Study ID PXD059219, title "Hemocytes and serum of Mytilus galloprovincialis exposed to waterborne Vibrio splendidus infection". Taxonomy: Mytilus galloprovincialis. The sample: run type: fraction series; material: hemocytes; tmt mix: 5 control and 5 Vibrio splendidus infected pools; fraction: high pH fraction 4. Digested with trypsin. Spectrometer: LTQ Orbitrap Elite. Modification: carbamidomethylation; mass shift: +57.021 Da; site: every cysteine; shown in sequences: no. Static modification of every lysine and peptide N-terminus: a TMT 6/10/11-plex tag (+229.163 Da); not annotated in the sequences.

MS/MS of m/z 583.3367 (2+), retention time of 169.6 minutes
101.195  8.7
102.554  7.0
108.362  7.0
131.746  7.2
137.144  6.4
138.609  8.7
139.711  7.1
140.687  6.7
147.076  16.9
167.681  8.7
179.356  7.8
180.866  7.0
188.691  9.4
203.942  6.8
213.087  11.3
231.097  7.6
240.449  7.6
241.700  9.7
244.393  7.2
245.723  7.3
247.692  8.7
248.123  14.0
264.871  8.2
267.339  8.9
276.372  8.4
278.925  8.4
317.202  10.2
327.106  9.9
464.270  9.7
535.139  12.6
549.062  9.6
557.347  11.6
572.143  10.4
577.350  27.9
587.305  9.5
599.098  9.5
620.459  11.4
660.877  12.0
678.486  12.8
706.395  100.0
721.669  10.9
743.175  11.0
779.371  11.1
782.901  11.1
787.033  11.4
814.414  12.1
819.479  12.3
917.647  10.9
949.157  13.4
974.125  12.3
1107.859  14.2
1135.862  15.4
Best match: SFLEIVTQ
Probability correct: 99%
Chemical formula: C51[13C]4H89N10[15N]O16
Share of listed intensity explained: 32%
Backbone bonds with an ion: 7 of 7
Taxon: Mytilus galloprovincialis
Measured neutral mass: 1164.659 Da
Peaks accounted for:
y1	147.076
y2-NH3	231.097
y2	248.123
b1	317.202
b2	464.270
b3	577.350
b4	706.395
b5	819.479